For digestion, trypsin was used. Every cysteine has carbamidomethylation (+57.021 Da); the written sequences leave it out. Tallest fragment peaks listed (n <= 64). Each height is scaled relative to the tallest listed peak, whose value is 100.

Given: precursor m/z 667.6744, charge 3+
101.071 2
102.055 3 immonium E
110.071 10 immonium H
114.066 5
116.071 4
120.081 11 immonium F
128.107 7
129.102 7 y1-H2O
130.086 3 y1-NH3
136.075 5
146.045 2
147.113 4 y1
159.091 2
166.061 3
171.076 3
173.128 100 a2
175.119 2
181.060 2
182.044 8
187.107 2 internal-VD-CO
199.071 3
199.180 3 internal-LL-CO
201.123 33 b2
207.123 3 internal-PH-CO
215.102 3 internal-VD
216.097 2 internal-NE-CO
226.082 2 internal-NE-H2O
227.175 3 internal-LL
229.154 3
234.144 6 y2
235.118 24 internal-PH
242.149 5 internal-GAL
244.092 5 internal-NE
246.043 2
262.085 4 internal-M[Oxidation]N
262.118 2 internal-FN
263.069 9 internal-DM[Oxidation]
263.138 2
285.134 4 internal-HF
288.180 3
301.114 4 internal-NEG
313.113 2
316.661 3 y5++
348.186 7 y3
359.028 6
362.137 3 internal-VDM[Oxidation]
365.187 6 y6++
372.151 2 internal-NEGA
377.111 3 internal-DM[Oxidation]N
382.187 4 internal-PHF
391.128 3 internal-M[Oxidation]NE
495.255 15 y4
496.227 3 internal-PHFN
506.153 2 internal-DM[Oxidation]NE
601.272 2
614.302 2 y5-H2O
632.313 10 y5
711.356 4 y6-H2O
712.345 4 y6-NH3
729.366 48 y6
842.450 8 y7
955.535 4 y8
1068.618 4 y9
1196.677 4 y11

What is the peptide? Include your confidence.
SIVDM[Oxidation]NEGALLLPHFNSK (99%)